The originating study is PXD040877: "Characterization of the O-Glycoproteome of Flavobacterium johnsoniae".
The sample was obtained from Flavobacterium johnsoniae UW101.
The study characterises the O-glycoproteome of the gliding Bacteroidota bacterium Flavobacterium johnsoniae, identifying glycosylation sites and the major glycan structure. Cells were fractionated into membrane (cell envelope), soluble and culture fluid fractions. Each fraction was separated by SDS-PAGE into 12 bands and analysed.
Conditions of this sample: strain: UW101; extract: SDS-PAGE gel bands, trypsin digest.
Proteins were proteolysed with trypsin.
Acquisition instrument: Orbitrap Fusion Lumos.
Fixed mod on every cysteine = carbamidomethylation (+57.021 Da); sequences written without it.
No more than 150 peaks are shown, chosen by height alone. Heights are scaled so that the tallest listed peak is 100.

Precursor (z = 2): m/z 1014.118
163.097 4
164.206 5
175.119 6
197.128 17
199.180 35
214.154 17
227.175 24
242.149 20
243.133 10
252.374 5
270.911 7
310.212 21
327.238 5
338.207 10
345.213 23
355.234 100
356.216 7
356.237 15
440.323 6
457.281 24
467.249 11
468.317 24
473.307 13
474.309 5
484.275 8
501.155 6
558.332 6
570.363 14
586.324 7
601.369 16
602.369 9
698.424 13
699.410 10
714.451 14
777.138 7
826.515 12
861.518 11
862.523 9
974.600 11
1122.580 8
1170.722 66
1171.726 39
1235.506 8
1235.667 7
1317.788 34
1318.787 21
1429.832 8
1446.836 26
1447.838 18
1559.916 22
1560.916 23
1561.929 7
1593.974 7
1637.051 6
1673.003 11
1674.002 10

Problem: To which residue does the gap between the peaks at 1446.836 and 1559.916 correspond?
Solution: Subtraction gives 113.080, which matches the residue mass of leucine or isoleucine (L/I) (113.084).

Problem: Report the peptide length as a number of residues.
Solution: It has 18 residues.

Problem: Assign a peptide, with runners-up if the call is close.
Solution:
#1 LIQILEFPVLFLGAKPTK [secure]

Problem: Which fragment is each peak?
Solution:
mz,ion
345.213,y3
473.307,y4
601.369,y6
714.451,y7
861.518,y8
974.600,y9
1170.722,y11
1317.788,y12
1446.836,y13
1559.916,y14
1673.003,y15
227.175,b2
355.234,b3
468.317,b4
338.207,b3-NH3
199.180,a2
327.238,a3
440.323,a4
197.128,PV internal
214.154,IQ-CO internal
242.149,IQ internal
243.133,LE internal
310.212,PVL internal
356.216,ILE internal
457.281,FPVL internal
484.275,QILE internal
570.363,PVLFL internal
356.237,b3 iso1
474.309,y4 iso1
602.369,y6 iso1
862.523,y8 iso1
1171.726,y11 iso1
1318.787,y12 iso1
1447.838,y13 iso1
1560.916,y14 iso1
1561.929,y14 iso2
1674.002,y15 iso1

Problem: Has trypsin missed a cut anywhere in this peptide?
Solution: None.

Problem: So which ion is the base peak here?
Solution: For m/z 355.234, the assignment is b3: the first 3 residues (LIQ), charge 1+.

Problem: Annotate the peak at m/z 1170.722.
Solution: m/z 1170.722 corresponds to y11, i.e. the last 11 residues (PVLFLGAKPTK), charge 1+.